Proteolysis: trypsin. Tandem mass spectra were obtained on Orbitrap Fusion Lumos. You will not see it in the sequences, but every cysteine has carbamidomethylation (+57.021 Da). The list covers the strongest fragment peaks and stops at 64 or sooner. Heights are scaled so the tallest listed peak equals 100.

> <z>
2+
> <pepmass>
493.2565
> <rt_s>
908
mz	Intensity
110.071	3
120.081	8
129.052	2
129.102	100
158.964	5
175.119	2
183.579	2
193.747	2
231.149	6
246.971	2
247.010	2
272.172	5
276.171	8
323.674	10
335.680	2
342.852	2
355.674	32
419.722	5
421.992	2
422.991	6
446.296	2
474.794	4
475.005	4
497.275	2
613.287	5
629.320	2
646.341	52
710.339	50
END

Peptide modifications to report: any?
Yes. Mods: oxidation on M5.

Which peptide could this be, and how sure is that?
FKPGM[+15.9949]HPR - firm

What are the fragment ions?
  110.071 immonium H
  120.081 immonium F
  175.119 y1
  272.172 y2
  276.171 b2
  323.674 y6-64^2
  355.674 y6^2
  419.722 y7^2
  613.287 y5
  646.341 y6-64
  710.339 y6

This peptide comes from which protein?
fructose-bisphosphate aldolase (EHI_098570, C4LXD7), residues 201 to 208.

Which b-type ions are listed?
b2.

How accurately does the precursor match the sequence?
The m/z should be 493.2555 in theory, so the error is +2.1 ppm.